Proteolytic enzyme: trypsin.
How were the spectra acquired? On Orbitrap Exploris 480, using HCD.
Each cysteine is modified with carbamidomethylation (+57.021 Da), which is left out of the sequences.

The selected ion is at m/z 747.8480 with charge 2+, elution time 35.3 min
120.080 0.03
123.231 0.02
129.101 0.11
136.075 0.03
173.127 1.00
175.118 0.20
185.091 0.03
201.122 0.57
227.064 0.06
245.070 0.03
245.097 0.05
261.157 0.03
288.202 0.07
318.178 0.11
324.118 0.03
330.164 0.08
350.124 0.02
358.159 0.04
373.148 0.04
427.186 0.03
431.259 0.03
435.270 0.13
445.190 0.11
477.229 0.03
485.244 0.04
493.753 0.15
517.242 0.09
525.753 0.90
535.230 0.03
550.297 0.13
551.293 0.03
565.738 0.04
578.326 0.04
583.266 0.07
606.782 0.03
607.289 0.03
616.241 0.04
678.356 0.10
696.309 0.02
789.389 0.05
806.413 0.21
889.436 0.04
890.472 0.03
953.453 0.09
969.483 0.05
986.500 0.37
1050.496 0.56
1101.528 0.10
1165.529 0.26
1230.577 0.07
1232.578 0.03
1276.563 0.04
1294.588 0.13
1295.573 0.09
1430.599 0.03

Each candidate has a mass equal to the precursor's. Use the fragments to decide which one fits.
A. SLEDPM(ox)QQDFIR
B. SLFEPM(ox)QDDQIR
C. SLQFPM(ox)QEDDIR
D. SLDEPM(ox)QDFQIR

It's A: SLEDPM(ox)QQDFIR.

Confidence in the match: very strong
Peaks accounted for:
- imm(F), 120.080
- a2+, 173.127
- y1+, 175.118
- b2+, 201.122
- PM(ox) internal, 245.097
- FI internal, 261.157
- y2+, 288.202
- b3+, 330.164
- LED internal, 358.159
- b4-H2O+, 427.186
- y3+, 435.270
- b4+, 445.190
- y7++, 477.229
- y8-CH4SO++, 493.753
- y8-NH3++, 517.242
- y8++, 525.753
- y4+, 550.297
- y9++, 583.266
- PM(ox)QQD internal, 616.241
- y5+, 678.356
- y6-NH3+, 789.389
- y6+, 806.413
- y7+, 953.453
- y8-CH4SO+, 986.500
- y8+, 1050.496
- y9-CH4SO+, 1101.528
- y9+, 1165.529
- y10-CH4SO+, 1230.577
- y10-H2O+, 1276.563
- y10+, 1294.588